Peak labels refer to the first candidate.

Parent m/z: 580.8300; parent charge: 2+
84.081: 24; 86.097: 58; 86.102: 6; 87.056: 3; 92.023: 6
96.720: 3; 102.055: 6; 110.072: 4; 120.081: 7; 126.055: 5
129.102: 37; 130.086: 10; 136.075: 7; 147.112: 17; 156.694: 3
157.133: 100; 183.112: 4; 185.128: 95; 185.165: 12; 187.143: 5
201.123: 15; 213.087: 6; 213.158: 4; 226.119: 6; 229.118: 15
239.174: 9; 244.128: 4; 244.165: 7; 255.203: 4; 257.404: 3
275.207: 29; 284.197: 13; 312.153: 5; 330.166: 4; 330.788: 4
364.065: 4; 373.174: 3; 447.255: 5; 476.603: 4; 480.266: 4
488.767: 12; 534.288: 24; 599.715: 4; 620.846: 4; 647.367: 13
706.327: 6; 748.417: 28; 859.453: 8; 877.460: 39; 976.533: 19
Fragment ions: 84.081: K-NH3 immonium, 86.097: L/I immonium, 102.055: E immonium, 129.102: y1-H2O, 130.086: y1-NH3, 147.112: y1, 157.133: a2, 183.112: internal LS-H2O, 185.128: b2, 185.165: internal LV-CO, 201.123: internal LS, 213.158: internal LV, 229.118: internal VE, 244.128: internal DK, 275.207: y2, 284.197: b3, 312.153: internal VET-H2O, 330.166: internal VET, 373.174: internal LSGD, 447.255: y4, 488.767: y9 2+, 534.288: y5, 647.367: y6, 748.417: y7, 859.453: y8-H2O, 877.460: y8, 976.533: y9
Proposed sequence: ALVETLSGDKK - confident, 99%
Mods: none | Precursor error: +0.5 ppm | Measured neutral mass: 1159.645 Da | Order not shown by the fragments: A1-L2, G8-D9

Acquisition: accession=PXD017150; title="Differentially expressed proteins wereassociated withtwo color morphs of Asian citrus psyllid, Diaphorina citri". Species of origin: Diaphorina citri. The digesting enzyme was trypsin. Acquisition was done on Q Exactive.